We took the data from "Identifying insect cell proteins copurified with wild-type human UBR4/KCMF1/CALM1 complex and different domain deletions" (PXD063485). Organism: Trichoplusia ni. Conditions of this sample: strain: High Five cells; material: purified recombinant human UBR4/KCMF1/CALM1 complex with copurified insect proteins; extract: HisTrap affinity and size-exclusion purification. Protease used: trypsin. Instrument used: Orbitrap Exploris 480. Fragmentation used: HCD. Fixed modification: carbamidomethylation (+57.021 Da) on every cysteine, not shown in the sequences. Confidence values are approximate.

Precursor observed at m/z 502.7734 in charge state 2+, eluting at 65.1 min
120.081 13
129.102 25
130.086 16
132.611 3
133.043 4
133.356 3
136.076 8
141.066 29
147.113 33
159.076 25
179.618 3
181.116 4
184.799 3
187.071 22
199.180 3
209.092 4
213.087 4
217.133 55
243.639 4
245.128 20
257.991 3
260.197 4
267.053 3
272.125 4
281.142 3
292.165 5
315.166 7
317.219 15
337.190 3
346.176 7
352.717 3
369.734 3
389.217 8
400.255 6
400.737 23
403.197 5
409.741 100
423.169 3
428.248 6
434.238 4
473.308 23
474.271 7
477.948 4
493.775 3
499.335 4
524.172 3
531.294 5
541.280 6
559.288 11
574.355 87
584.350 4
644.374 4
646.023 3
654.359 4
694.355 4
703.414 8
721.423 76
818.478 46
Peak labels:
- 147.113: y1+ +K
- 260.197: y2+ +I
- 317.219: y3+ +G
- 473.308: y5+ +GV
- 574.355: y6+ +T
- 721.423: y7+ +F
- 818.478: y8+ +P
- 409.741: y8++
- 187.071: b2+ +AD
- 129.102: y1-H2O+
- 130.086: y1-NH3+
- 703.414: y7-H2O+
- 400.737: y8-H2O++
- 159.076: a2+
- 213.087: internal-DP
- 217.133: internal-PF-CO
- 245.128: internal-PF
- 315.166: internal-TGVG
- 346.176: internal-PFT
- 403.197: internal-PFTG
- 559.288: internal-PFTGVG
- 120.081: imm. F
Call: ADPFTGVGIK (confidence 99%)
Formula: C46H73N11O14
Monoisotopic mass: 1003.5338 Da
Precursor mass error: -1.6 ppm
Matched intensity: 78%
Bond coverage: 7 of 9
From protein: Structural maintenance of chromosomes protein (LOC113505843, A0A7E5WUG4)
Taxon: Trichoplusia ni
Observed mass: 1003.532 Da